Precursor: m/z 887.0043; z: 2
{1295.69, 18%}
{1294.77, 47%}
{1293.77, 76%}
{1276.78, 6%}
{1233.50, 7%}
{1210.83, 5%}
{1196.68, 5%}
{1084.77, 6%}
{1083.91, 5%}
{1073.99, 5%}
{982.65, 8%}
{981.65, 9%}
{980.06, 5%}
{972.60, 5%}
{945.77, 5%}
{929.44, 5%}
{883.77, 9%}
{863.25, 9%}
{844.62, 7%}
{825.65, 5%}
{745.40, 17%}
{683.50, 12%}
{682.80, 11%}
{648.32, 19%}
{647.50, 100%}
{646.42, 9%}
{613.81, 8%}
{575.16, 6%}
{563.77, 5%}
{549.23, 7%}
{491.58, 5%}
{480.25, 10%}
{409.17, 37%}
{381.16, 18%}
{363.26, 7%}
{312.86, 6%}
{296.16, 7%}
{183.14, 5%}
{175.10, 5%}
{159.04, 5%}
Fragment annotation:
647.50: y13^2
1293.77: y13
1294.77: y13 M+1
409.17: b4
381.16: a4
745.40: y7
682.80: y14^2
480.25: b5
646.42: y6
981.65: y9
296.16: b3
549.23: a6
844.62: y8
363.26: y3
575.16: y5
1276.78: y13-NH3
1196.68: y12
929.44: b10
491.58: y9^2
175.10: y1
Candidates, best first:
1. (-17.03)-QLALAPGGTHVVALVSTR	0.99
Modifications: cyclisation to pyroglutamate on the N-terminus
Chemical formula: C79H133N23O23
Calculated mass: 1771.9945 Da
Bond coverage: 11 of 17
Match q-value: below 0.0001
Source protein: WD repeat-containing protein 81 (Wdr81, Q5ND34)
Residues: 44-61
Observed mass: 1771.994 Da
Stretches of unproven order: Q1-A3, G7-T9, L14-V15, S16-T17

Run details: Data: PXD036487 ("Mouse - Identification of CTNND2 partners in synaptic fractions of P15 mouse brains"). Sampled organism(s): Mus musculus. Conditions of this sample: strain: Swiss; material: brain synaptic membrane fraction; time: postnatal day 15. enzyme=trypsin. MS instrument: Orbitrap Fusion | fragmentation: HCD. Expect fragment mass errors of up to 0.5 m/z.